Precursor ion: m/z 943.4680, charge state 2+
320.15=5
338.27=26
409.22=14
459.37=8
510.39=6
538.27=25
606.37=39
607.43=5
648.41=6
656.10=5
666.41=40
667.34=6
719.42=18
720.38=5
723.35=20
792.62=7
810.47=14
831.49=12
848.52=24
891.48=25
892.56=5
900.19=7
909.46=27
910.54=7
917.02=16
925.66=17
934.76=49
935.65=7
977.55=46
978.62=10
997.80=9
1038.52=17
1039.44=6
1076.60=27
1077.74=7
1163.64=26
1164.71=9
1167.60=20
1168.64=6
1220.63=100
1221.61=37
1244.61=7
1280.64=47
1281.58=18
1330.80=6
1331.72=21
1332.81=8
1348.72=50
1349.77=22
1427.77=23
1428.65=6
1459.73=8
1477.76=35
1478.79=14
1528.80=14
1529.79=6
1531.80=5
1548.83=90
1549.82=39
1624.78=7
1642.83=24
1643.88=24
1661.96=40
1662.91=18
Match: SHIAEQGSVEEIFTNPK
Match probability: 0.99
Formula: C82H128N22O29
Calculated monoisotopic mass: 1884.9218 Da
Matched intensity: 93%
Backbone bonds with an ion: 15 of 16
Labelled peaks:
320.15=5 (b3-18)
338.27=26 (b3)
409.22=14 (b4)
459.37=8 (y4)
510.39=6 (a5)
538.27=25 (b5)
606.37=39 (y5)
607.43=5 (y5 iso1)
648.41=6 (b6-18)
656.10=5 (?)
666.41=40 (b6)
667.34=6 (b6 iso1)
719.42=18 (y6)
720.38=5 (y6 iso1)
723.35=20 (b7)
792.62=7 (?)
810.47=14 (b8)
831.49=12 (y7-17 or y15(2+))
848.52=24 (y7)
891.48=25 (b9-18)
892.56=5 (?)
900.19=7 (y16(2+))
909.46=27 (b9)
910.54=7 (b9 iso1)
917.02=16 (?)
925.66=17 (?)
934.76=49 (p-18(2+))
935.65=7 (?)
977.55=46 (y8)
978.62=10 (y8 iso1)
997.80=9 (?)
1038.52=17 (b10)
1039.44=6 (b10 iso1)
1076.60=27 (y9)
1077.74=7 (y9 iso1)
1163.64=26 (y10)
1164.71=9 (y10 iso1)
1167.60=20 (b11)
1168.64=6 (b11 iso1)
1220.63=100 (y11)
1221.61=37 (y11 iso1)
1244.61=7 (?)
1280.64=47 (b12)
1281.58=18 (b12 iso1)
1330.80=6 (y12-18)
1331.72=21 (y12-17)
1332.81=8 (y12-17 iso1)
1348.72=50 (y12)
1349.77=22 (y12 iso1)
1427.77=23 (b13)
1428.65=6 (b13 iso1)
1459.73=8 (y13-18)
1477.76=35 (y13)
1478.79=14 (y13 iso1)
1528.80=14 (b14)
1529.79=6 (b14 iso1)
1531.80=5 (y14-17)
1548.83=90 (y14)
1549.82=39 (y14 iso1)
1624.78=7 (b15-18)
1642.83=24 (b15)
1643.88=24 (?)
1661.96=40 (y15)
1662.91=18 (y15 iso1)

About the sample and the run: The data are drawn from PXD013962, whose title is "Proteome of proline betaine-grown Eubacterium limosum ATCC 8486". Organism of origin: Eubacterium limosum. Digestion enzyme: trypsin. The data come from Orbitrap Fusion. The fragment scans are low resolution (about ±0.5 m/z).